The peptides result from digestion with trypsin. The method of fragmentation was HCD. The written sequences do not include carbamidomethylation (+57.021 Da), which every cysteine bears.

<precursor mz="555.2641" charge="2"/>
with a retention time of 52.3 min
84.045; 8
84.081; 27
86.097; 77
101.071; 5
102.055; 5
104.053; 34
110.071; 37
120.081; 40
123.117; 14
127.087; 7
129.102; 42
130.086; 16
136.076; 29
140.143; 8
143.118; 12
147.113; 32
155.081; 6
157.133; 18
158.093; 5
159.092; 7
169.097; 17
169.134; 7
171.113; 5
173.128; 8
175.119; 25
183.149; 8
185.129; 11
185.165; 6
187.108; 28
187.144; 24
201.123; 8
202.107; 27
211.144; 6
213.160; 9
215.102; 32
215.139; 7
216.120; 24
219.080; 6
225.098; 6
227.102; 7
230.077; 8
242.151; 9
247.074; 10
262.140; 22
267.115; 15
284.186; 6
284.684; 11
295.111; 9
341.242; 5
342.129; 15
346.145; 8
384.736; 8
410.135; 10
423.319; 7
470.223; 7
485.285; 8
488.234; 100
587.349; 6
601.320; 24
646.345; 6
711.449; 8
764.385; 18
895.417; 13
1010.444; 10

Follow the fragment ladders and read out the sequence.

With a charge of 2+, the precursor at m/z 555.2641 amounts to 1108.514 Da as a neutral molecule.

With water plus a proton (19.018) as the starting point, the y ladder from the C-terminus reads:
y1 147.113: +128.095 = K
y2 262.140: +115.027 = D
y4 488.234: +226.094 = possibly E + P
y5 601.320: +113.086 = L/I
y6 764.385: +163.065 = Y
y7 895.417: +131.032 = M
y8 1010.444: +115.027 = D
Taking the last y ion from MH+ leaves 99.08 = V

b series, read from the N-terminus, starting from a proton (1.007):
b2 215.102: +214.095 = possibly D + V
b3 346.145: +131.043 = M

Together the steps give VDMYL[gap 226.094]DK, with each open stretch written as its mass. Any L could be I.

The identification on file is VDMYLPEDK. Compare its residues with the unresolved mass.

The gap of 226.094 is PE, calculated 226.095.
Its calculated mass is 1108.511 Da, and the precursor gives 1108.514.

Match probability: 99%
Fragment ions: 488.234 (y4), 86.097 (Imm-L/I), 129.102 (y1-H2O), 104.053 (Imm-M), 215.102 (b2), 147.113 (y1), 136.076 (Imm-Y), 187.108 (a2), 84.081 (Imm-K-NH3), 601.320 (y5), 262.140 (y2), 764.385 (y6), 130.086 (y1-NH3), 267.115 (internal-MY-CO), 342.129 (internal-PED), 895.417 (y7), 410.135 (internal-DMY), 247.074 (internal-DM), 1010.444 (y8), 295.111 (internal-MY), 84.045 (Imm-E-H2O), 183.149 (internal-LP-CO), 346.145 (b3), 227.102 (internal-PE), 470.223 (y4-H2O), 211.144 (internal-LP), 219.080 (internal-DM-CO), 102.055 (Imm-E)